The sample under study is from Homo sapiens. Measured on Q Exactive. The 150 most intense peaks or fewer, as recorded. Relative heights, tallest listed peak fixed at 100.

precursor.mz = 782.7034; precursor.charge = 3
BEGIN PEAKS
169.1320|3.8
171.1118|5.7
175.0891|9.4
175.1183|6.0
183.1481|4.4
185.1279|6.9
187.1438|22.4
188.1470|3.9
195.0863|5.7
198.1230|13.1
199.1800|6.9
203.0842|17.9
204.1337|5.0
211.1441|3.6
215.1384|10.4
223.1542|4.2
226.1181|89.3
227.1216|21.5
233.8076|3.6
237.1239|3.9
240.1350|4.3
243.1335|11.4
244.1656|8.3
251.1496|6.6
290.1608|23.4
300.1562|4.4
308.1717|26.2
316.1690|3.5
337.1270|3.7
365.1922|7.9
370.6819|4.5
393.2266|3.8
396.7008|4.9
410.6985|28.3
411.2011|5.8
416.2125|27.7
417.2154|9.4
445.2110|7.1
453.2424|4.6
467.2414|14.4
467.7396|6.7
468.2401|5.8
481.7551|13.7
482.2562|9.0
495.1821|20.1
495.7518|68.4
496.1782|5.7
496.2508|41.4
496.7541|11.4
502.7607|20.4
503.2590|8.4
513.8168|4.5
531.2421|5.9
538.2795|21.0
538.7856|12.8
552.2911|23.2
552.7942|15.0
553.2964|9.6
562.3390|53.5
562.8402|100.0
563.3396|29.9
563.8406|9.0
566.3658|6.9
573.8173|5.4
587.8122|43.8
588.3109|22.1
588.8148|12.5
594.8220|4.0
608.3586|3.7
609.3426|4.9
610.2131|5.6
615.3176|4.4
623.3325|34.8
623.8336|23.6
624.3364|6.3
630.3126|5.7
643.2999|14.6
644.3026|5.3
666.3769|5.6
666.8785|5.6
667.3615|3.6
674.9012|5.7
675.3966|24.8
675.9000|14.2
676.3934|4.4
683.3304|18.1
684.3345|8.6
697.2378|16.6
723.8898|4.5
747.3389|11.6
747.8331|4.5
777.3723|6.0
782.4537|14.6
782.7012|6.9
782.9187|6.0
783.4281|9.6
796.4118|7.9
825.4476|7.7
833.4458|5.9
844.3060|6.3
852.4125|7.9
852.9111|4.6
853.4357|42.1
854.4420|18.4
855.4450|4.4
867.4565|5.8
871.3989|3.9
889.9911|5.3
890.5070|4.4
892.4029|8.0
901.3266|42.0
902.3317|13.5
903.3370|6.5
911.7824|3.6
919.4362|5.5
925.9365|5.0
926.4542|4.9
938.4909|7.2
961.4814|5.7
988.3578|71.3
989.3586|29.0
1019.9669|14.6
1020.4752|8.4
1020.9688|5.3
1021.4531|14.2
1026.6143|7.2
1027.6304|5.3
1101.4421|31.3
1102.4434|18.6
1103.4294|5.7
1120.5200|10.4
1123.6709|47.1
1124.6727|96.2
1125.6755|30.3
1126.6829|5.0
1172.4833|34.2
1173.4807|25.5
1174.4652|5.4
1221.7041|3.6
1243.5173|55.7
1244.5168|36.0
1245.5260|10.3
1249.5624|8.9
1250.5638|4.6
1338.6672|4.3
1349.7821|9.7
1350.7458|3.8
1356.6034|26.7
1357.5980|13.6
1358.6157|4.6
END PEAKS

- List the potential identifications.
  GIHGMFPLHLAALSGFSDC(cam)C(cam)R [very high, 99%]

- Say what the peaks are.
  {"988.3578": "y8", "495.7518": "b9++", "1243.5173": "y11", "587.8122": "b11++", "853.4357": "b8", "901.3266": "y7", "496.2508": "b9++ isotope", "1244.5168": "y11 isotope", "623.3325": "b12++", "1172.4833": "y10", "1101.4421": "y9", "989.3586": "y8 isotope", "1356.6034": "y12", "308.1717": "b3", "1173.4807": "y10 isotope", "623.8336": "b12++ isotope", "290.1608": "b3-H2O", "552.2911": "b10++", "588.3109": "b11++ isotope", "495.1821": "y3", "1102.4434": "y9 isotope", "854.4420": "b8 isotope", "697.2378": "y5", "552.7942": "b10++ isotope", "643.2999": "b6", "1019.9669": "y18++", "1357.5980": "y12 isotope", "902.3317": "y7 isotope", "588.8148": "b11++ 2nd isotope", "747.3389": "y13++", "496.7541": "b9++ 2nd isotope", "1245.5260": "y11 2nd isotope", "553.2964": "b10++ 2nd isotope", "1020.4752": "y18++ isotope", "365.1922": "b4", "825.4476": "a8", "185.1279": "LA internal", "782.7012": "p+++", "251.1496": "IH internal", "903.3370": "y7 2nd isotope", "624.3364": "b12++ 2nd isotope", "844.3060": "y6", "175.1183": "y1", "1103.4294": "y9 2nd isotope", "496.1782": "y3 isotope", "195.0863": "HG internal", "171.1118": "b2", "610.2131": "y4", "1174.4652": "y10 2nd isotope", "644.3026": "b6 isotope", "1020.9688": "y18++ 2nd isotope", "925.9365": "y16++", "926.4542": "b18++", "1358.6157": "y12 2nd isotope", "747.8331": "y13++ isotope", "370.6819": "b7++", "183.1481": "PL-CO internal", "855.4450": "b8 2nd isotope", "223.1542": "IH-CO internal", "393.2266": "HLAA internal", "211.1441": "PL internal"}

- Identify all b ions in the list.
  b2, b3, b4, b6, b7, b8, b9, b10, b11, b12 and b18.